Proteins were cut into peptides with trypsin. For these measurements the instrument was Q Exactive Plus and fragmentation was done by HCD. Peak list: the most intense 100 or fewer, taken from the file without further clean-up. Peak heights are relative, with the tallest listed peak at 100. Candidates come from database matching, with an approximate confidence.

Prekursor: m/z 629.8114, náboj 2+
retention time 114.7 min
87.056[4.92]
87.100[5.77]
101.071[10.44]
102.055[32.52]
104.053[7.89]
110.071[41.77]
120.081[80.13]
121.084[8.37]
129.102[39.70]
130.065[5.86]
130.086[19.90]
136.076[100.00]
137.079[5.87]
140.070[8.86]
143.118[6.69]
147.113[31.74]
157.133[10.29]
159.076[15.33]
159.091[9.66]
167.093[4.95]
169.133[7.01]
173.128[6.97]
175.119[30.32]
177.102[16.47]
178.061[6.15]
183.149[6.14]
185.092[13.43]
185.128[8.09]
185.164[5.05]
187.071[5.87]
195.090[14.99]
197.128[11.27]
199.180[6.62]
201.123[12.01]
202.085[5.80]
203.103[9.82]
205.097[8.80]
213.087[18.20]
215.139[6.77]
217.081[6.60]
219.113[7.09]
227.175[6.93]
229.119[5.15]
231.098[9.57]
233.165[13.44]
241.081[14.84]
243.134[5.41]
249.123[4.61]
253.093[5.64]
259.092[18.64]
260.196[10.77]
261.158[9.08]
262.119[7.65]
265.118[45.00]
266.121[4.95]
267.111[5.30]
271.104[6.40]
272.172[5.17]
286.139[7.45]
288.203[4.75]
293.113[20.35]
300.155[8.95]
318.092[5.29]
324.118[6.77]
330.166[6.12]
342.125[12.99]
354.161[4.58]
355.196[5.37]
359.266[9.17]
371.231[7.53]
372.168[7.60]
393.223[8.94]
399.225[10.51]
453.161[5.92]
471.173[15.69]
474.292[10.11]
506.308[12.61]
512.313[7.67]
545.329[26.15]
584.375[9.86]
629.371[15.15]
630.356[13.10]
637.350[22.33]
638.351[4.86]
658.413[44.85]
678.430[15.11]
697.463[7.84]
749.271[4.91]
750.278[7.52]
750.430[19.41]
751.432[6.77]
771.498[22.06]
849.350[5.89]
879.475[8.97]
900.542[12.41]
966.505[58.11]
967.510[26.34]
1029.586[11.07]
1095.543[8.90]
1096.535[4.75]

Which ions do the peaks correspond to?
175.119 [y1] | 393.223 [y3] | 506.308 [y4] | 637.350 [y5] | 750.430 [y6] | 879.475 [y7] | 966.505 [y8] | 1095.543 [y9] | 293.113 [b2] | 265.118 [a2] | 330.166 [SEL internal] | 102.055 [imm. E] | 104.053 [imm. M] | 120.081 [imm. F] | 136.076 [imm. Y] | 121.084 [imm. F isotope] | 137.079 [imm. Y isotope] | 266.121 [a2 isotope] | 638.351 [y5 isotope] | 751.432 [y6 isotope] | 967.510 [y8 isotope]

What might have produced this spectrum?
YESELMIFAR
Chance of being right: 99%
Likely interfering peptide: ETEEILADVLK [z=2] - 147.113 [y1] | 231.098 [b2] | 260.196 [y2] | 359.266 [y3] | 474.292 [y4] | 545.329 [y5] | 658.413 [y6] | 771.498 [y7] | 900.542 [y8] | 1029.586 [y9]